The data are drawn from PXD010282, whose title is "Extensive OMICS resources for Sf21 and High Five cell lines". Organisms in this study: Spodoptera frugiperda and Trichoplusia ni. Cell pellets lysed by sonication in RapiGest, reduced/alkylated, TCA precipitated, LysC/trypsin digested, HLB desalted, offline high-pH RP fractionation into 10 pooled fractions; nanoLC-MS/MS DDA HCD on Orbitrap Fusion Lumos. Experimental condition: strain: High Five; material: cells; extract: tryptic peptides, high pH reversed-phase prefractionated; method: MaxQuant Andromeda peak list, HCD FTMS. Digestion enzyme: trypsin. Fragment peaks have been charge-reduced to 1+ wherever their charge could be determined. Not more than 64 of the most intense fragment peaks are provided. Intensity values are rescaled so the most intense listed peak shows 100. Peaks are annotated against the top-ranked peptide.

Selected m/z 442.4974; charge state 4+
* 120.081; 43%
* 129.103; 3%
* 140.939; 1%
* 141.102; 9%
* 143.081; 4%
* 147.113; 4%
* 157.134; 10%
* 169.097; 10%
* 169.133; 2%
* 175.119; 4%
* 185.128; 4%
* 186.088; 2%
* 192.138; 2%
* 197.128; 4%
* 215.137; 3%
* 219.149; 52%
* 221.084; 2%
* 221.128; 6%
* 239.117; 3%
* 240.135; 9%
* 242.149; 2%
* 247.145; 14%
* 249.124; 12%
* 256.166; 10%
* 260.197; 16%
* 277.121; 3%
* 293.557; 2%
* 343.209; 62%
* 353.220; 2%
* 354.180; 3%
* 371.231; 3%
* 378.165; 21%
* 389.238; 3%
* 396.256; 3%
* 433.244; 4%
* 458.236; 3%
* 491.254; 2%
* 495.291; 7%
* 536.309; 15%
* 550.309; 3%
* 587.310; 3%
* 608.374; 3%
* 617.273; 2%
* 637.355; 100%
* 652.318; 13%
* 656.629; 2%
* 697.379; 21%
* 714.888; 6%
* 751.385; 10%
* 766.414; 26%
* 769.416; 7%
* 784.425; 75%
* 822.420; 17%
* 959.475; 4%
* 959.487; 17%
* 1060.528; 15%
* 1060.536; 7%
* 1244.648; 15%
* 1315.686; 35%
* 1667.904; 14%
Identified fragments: 343.209 y3, 1315.686 y13, 822.420 y8, 1244.648 y12, 1060.528 y10, 1667.904 y17, 652.318 y6, 751.385 y7, 256.166 AAL internal, 240.135 PAA internal, 495.291 PAALAA internal, 714.888 y14^2, 175.119 y1, 197.128 b2, 959.475 y9, 458.236 y4, 587.310 y11^2, 354.180 y10^3, 353.220 PAAL internal, 169.133 a2
Rank 1: VPAALAALTHAVGHDPAR
Match confidence: 99%
Modified residues: none; Chemical formula: C78H127N25O22; Intensity explained: 32%; Backbone bonds with an ion: 14 of 17; From protein: Hypoxia up-regulated protein 1 (LOC113508064, A0A7E5X2D5); Position in protein: 380-397; Taxon: Trichoplusia ni